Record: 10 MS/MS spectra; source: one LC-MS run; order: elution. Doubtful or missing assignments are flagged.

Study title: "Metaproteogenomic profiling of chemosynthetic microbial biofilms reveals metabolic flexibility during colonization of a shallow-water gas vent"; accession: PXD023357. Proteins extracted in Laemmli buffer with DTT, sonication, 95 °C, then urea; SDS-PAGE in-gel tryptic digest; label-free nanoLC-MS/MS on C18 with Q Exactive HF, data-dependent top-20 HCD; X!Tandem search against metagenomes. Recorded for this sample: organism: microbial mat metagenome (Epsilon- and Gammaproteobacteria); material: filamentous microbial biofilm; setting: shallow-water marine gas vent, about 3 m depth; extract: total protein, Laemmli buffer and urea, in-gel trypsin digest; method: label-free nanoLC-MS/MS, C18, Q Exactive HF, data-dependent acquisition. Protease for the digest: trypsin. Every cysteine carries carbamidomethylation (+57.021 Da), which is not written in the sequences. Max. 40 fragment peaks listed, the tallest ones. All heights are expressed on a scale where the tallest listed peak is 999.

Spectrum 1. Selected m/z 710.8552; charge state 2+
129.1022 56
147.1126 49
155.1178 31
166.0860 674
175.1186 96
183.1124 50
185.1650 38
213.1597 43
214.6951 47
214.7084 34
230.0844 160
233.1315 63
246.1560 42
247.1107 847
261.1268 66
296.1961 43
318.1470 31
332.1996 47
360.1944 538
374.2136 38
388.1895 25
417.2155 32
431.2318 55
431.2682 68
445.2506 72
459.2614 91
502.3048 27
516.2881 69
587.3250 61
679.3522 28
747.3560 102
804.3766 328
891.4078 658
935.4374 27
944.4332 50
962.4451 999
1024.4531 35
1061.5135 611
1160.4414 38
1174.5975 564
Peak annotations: 175.1186 y1, 246.1560 y2, 374.2136 y3, 445.2506 y4, 516.2881 y5, 587.3250 y6, 747.3560 y7, 804.3766 y8, 891.4078 y9, 962.4451 y10, 1061.5135 y11, 1174.5975 y12, 247.1107 b2, 360.1944 b3, 459.2614 b4, 944.4332 y10-18, 183.1124 b2-64, 296.1961 b3-64, 332.1996 a3, 431.2682 a4, 185.1650 IV-28 internal, 213.1597 IV internal, 233.1315 M[+15.9949]I-28 internal, 261.1268 M[+15.9949]I internal, 431.2318 M[+15.9949]IVA internal
Leading candidate: VM[+15.9949]IVASGCAAAQAR 0.50 or VM[+15.9949]LVASGCAAAQAR 0.50
The I/L forms fit the peaks equally well.
Measured neutral mass: 1419.696 Da

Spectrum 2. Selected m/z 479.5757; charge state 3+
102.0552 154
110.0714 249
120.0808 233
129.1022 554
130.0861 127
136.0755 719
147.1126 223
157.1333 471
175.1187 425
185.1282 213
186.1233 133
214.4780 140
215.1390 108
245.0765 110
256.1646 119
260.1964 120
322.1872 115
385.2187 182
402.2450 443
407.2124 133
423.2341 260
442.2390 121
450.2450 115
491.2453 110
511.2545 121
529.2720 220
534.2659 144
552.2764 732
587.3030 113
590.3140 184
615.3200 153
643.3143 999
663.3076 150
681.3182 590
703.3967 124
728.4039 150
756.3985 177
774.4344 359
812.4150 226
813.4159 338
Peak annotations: 175.1187 y1, 322.1872 y2, 423.2341 y3, 552.2764 y4, 681.3182 y5, 385.2187 b3, 442.2390 b4, 529.2720 b5, 643.3143 b6, 756.3985 b7, 534.2659 y4-18, 663.3076 y5-18, 120.0808 b2-17^2, 615.3200 a6, 728.4039 a7, 102.0552 immonium E
Leading candidate: RVEGSNLEETFR 0.99
Molecular formula: C60H97N19O22
Calculated monoisotopic mass: 1435.7056 Da
Bonds covered: 9 of 11
Measured neutral mass: 1435.705 Da

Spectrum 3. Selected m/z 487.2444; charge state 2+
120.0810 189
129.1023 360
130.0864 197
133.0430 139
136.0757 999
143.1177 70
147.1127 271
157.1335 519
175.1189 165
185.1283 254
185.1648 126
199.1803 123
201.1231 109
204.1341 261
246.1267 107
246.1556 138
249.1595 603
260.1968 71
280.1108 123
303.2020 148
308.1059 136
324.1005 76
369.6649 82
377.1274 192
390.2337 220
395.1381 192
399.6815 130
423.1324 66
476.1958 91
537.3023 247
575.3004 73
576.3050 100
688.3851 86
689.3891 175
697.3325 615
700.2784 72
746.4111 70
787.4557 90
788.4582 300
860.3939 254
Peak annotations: 147.1127 y1, 204.1341 y2, 303.2020 y3, 390.2337 y4, 537.3023 y5, 697.3325 y6, 860.3939 y7, 129.1023 y1-18, 130.0864 y1-17, 249.1595 a2, 280.1108 CF-28 internal, 308.1059 CF internal, 324.1005 YC internal, 377.1274 CFS-18 internal, 395.1381 CFS internal, 120.0810 immonium F, 133.0430 immonium C(cam), 136.0757 immonium Y
Leading candidate: LYCFSVGK 0.99
Molecular formula: C45H68N10O12S
Calculated monoisotopic mass: 972.4739 Da
Bonds covered: 7 of 7
Measured neutral mass: 972.474 Da

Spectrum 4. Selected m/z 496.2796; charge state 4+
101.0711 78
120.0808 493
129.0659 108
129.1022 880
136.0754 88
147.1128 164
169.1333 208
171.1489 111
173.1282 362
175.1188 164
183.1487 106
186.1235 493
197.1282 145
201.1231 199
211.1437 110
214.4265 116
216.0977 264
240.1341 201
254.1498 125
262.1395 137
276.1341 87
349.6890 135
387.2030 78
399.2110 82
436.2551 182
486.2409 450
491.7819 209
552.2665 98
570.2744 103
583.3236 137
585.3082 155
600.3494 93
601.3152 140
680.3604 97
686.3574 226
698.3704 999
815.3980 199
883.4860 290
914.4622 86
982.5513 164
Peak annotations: 147.1128 y1, 262.1395 y2, 601.3152 y5, 698.3704 y6, 349.6890 y6^2, 883.4860 y8, 982.5513 y9, 491.7819 y9^2, 129.1022 y1-18, 680.3604 y6-18, 240.1341 b2-18, 436.2551 b4-18, 583.3236 b5-18, 552.2665 PPLED internal, 101.0711 immonium Q, 120.0808 immonium F
Leading candidate: EKPVFQATVVGKPPLEDK 0.90
Molecular formula: C91H148N22O27
Calculated monoisotopic mass: 1981.0884 Da
Bonds covered: 6 of 17
Measured neutral mass: 1981.089 Da

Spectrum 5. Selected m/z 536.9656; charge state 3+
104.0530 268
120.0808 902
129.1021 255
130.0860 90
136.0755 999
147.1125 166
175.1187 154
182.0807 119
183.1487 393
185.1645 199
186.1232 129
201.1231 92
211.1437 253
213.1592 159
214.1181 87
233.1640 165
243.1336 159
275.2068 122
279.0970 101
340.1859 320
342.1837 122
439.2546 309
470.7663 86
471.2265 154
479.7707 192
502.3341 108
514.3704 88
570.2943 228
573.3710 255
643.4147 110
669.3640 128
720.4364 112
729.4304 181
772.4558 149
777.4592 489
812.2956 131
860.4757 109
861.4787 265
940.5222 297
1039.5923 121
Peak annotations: 147.1125 y1, 275.2068 y2, 502.3341 y4, 573.3710 y5, 720.4364 y6, 777.4592 y7, 940.5222 y8, 470.7663 y8^2, 1039.5923 y9, 342.1837 b3, 471.2265 b4, 570.2943 b5, 669.3640 b6, 129.1021 y1-18, 130.0860 y1-17, 183.1487 PL-28 internal, 211.1437 PL internal, 243.1336 LE internal, 340.1859 PLE internal, 439.2546 PLEV internal, 104.0530 immonium M, 120.0808 immonium F, 136.0755 immonium Y
Leading candidate: MPLEVVYGFANLKK 0.50 or MPIEVVYGFANLKK 0.50
The I/L forms fit the peaks equally well.
Measured neutral mass: 1607.875 Da

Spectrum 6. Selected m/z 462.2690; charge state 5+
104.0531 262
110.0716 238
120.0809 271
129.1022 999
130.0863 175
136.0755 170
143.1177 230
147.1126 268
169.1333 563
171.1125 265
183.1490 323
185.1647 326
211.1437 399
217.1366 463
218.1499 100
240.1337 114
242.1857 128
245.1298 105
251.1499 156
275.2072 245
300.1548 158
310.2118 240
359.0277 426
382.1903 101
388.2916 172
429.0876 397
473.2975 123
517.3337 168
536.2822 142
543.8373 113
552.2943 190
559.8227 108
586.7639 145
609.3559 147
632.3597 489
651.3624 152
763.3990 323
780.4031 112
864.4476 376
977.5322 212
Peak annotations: 147.1126 y1, 275.2072 y2, 388.2916 y3, 517.3337 y4, 632.3597 y5, 763.3990 y6, 864.4476 y7, 977.5322 y8, 245.1298 b2, 552.2943 b5, 559.8227 b10^2, 129.1022 y1-18, 130.0863 y1-17, 217.1366 a2, 310.2118 PIV internal, 382.1903 MIH internal, 104.0531 immonium M, 110.0716 immonium H
Leading candidate: LMIHGLVEKPIVLTMDELKK 0.98
Molecular formula: C105H183N25O28S2
Calculated monoisotopic mass: 2306.3106 Da
Bonds covered: 11 of 19
Measured neutral mass: 2306.309 Da

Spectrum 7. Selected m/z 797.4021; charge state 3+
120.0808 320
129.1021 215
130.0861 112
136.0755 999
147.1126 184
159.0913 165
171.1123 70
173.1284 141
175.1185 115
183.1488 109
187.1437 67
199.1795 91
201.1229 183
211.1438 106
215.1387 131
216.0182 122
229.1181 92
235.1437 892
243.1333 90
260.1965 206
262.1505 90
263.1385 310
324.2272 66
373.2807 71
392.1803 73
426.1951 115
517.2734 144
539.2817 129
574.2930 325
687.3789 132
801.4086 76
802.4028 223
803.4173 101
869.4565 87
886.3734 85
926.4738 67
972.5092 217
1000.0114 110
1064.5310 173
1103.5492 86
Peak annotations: 147.1126 y1, 260.1965 y2, 373.2807 y3, 187.1437 y3^2, 926.4738 y15^2, 1000.0114 y16^2, 1064.5310 y17^2, 263.1385 b2, 392.1803 b3, 129.1021 y1-18, 130.0861 y1-17, 235.1437 a2, 183.1488 PL-28 internal, 201.1229 VE-28 internal, 211.1438 PL internal, 229.1181 VE internal, 324.2272 PLL internal, 120.0808 immonium F, 136.0755 immonium Y
Leading candidate: YVEFDYDDFNRTEPLLLLK 0.90
Molecular formula: C112H164N24O34
Calculated monoisotopic mass: 2389.1842 Da
Bonds covered: 6 of 18
Measured neutral mass: 2389.184 Da

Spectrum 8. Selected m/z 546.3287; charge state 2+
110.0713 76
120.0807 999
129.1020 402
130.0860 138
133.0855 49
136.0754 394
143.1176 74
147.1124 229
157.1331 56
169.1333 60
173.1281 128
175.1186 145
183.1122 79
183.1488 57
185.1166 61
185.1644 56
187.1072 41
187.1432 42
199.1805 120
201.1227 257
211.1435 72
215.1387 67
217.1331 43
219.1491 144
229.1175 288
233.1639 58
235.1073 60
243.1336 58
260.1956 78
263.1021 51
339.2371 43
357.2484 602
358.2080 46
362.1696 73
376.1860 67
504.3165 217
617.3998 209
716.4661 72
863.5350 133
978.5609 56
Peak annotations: 147.1124 y1, 260.1956 y2, 357.2484 y3, 504.3165 y4, 617.3998 y5, 716.4661 y6, 863.5350 y7, 978.5609 y8, 229.1175 b2, 376.1860 b3, 129.1020 y1-18, 130.0860 y1-17, 339.2371 y3-18, 201.1227 a2, 183.1488 PL-28 internal, 211.1435 PL internal, 235.1073 DF-28 internal, 263.1021 DF internal, 362.1696 DFV internal, 120.0807 immonium F
Leading candidate: LDFVLFPLK 0.99
Molecular formula: C56H86N10O12
Calculated monoisotopic mass: 1090.6427 Da
Bonds covered: 8 of 8
Measured neutral mass: 1090.643 Da

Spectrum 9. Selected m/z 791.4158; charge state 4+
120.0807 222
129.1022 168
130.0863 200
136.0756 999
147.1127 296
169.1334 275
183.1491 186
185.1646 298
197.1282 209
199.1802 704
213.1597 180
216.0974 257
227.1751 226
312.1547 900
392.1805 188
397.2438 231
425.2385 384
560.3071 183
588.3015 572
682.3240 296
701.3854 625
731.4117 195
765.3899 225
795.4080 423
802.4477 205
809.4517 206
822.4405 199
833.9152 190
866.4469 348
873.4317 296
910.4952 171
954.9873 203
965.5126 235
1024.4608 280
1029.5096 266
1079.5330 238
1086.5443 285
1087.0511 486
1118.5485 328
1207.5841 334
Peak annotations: 147.1127 y1, 682.3240 y5, 795.4080 y6, 866.4469 y7, 1029.5096 y8, 1118.5485 y19^2, 227.1751 b2, 129.1022 y1-18, 130.0863 y1-17, 731.4117 y6-64, 802.4477 y7-64, 965.5126 y8-64, 1086.5443 y19-64^2, 199.1802 a2, 312.1547 PVD internal, 392.1805 DIY internal, 425.2385 IPVD internal, 588.3015 PVDIY internal, 701.3854 PVDIYL internal, 136.0756 immonium Y, 1087.0511 y19-64^2 13C
Leading candidate: IIPVDIYLPGCAPRPETLQYALM[+15.9949]M[+15.9949]LQK 0.90
Molecular formula: C143H232N34O40S3
Calculated monoisotopic mass: 3161.6327 Da
Bonds covered: 7 of 26
Measured neutral mass: 3161.634 Da

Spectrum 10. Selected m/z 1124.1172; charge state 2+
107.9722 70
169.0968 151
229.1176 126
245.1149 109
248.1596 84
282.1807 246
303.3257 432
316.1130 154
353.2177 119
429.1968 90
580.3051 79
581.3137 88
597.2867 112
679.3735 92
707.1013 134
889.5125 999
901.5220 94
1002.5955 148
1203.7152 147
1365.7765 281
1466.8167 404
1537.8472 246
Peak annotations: 248.1596 y2, 580.3051 y5, 679.3735 y6, 889.5125 y8, 1002.5955 y9, 1365.7765 y12, 1466.8167 y13, 1537.8472 y14, 229.1176 b2, 429.1968 b4, 597.2867 b6, 169.0968 AP internal, 282.1807 PAL internal, 316.1130 DEA internal, 353.2177 APAL internal
Leading candidate: IDEAPALATYSLLPIVNAFTK 0.99
Molecular formula: C105H167N23O31
Calculated monoisotopic mass: 2246.2198 Da
Bonds covered: 11 of 20
Measured neutral mass: 2246.220 Da